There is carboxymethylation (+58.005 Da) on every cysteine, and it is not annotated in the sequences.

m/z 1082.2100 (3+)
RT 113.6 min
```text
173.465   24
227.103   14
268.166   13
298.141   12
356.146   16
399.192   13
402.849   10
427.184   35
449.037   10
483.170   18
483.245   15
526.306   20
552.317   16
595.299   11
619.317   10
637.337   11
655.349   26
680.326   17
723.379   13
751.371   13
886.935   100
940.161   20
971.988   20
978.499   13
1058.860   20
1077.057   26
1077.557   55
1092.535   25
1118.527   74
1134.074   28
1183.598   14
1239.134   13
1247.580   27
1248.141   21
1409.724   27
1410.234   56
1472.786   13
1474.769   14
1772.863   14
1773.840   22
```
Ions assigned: 1118.53 y10; 1247.58 y11 +E; 1772.86 y16; 886.94 y16++; 971.99 y18++ +GI; 1077.06 y20++ +PL; 1134.07 y21++ +N; 1183.60 y22++ +V; 1409.72 y26++; 298.14 b3 +APE; 427.18 b4 +E; 751.37 b7 +PNI; 978.50 b9 +QV; 1092.54 b10 +N; 1472.79 b14; 1239.13 y23-NH3++; 399.19 a4; 227.10 int(PE); 268.17 int(PLG); 356.15 int(PEE); 526.31 int(PVNSK); 552.32 int(PNIQV); 655.35 int(PVNSKE); 680.33 int(PEEPNI); 1077.56 y20++ iso1; 1410.23 y26++ iso1
Sequence: APEEPNIQVNPLGIPVNSKEPEEVATCVGR (strong, 90%)
Modifications: only the fixed ones
Elemental formula: C139H226N38O49S
Theoretical neutral mass: 3243.6082 Da
Precursor mass error: +0.0 ppm
Share of listed intensity explained: 76%
Bonds covered: 10 of 29
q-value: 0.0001
Organism: Homo sapiens
Residues the ladder does not order: A1-E3, P5-I7, P11-L12, G13-I14, P15-K19, P21-R30

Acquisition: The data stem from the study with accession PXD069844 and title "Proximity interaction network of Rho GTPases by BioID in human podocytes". The sample was sourced from Homo sapiens. Sample details: material: immortalized podocytes, streptavidin pulldown; treatment: BioID bait Rac1; genotype: nucleotide-free mutant. The digestion used trypsin. Instrument for these spectra: Orbitrap Fusion.